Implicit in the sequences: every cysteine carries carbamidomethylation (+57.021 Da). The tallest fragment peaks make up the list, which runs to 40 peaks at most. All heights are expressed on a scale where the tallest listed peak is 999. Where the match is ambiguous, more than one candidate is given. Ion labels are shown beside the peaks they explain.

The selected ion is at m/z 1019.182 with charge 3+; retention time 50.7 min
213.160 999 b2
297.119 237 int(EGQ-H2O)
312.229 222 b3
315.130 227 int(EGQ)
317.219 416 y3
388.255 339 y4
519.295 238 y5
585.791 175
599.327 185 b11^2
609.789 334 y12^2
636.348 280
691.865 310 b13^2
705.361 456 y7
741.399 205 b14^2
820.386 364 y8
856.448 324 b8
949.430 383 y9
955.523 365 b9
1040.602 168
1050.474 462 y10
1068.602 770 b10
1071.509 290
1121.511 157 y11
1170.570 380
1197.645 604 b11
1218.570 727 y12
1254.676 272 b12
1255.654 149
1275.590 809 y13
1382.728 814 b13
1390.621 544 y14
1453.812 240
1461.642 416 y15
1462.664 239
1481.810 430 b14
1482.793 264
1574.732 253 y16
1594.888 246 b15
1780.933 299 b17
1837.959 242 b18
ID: VIVSEGDRVIEGQVLADGPATEN[+0.9840]GEMALGK
How sure: almost certain
Mods: deamidation on N23
Formula: C129H215N35O48S
Explained intensity: 85%
Backbone bonds with an ion: 21 of 29
From protein: DNA-directed RNA polymerase subunit beta (rpoB, A0ABY6IC83)
Residues: 674-703
Protein's organism: Streptomyces peucetius
Observed mass: 3054.524 Da

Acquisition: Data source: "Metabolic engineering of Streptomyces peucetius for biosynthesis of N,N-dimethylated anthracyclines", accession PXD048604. Sample origin: Streptomyces peucetius subsp. caesius. Cleavage enzyme: trypsin. MS/MS on Q Exactive HF, fragmentation by HCD.